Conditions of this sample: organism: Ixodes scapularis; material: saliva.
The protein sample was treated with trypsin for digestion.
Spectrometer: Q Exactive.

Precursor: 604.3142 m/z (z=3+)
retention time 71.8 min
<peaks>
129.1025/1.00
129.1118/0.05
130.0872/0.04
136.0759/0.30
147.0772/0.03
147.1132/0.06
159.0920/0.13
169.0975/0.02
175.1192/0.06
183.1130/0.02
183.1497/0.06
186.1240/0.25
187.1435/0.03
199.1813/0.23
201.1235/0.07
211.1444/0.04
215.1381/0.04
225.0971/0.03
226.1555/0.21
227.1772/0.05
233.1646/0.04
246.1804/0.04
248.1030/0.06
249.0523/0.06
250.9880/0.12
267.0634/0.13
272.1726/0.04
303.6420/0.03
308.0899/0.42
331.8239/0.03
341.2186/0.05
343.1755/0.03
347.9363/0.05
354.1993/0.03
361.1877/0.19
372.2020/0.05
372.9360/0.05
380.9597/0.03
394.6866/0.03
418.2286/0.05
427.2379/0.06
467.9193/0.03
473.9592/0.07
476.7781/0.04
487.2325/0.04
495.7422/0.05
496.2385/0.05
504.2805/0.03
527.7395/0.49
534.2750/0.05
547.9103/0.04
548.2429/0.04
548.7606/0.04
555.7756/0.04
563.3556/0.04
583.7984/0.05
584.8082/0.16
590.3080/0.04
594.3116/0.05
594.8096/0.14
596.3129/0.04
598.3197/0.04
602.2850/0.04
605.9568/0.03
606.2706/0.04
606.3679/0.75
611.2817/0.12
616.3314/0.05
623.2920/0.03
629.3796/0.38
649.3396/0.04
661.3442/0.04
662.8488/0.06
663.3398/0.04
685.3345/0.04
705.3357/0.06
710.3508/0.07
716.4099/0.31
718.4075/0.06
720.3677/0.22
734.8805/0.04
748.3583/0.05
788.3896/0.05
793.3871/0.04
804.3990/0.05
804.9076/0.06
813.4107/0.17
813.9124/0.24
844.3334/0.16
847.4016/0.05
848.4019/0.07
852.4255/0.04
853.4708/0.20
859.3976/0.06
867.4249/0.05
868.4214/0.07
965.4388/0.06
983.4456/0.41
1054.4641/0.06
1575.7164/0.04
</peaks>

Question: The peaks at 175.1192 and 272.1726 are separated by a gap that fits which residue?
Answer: Observed difference: 97.0534. Matching residue: proline (P). Residue mass: 97.0528.

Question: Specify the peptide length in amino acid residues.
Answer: Length: 16 residues.

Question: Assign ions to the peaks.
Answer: 175.1192 y1; 272.1726 y2; 629.3796 y5; 716.4099 y6; 853.4708 y7; 427.2379 y7 2+; 476.7781 y8 2+; 584.8082 y10 2+; 662.8488 y12 2+; 720.3677 y13 2+; 813.4107 y14 2+; 186.1240 b2; 372.2020 b3; 487.2325 b4; 859.3976 b8; 418.2286 y7-H2O 2+; 804.3990 y14-H2O 2+; 804.9076 y14-NH3 2+; 169.0975 b2-NH3; 354.1993 b3-H2O; 598.3197 precursor-H2O 3+; 159.0920 imm. W; 813.9124 y14 2+ isotope

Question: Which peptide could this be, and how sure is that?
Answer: GKWN(+0.98)GVTDVHSPLFPR - high, 99%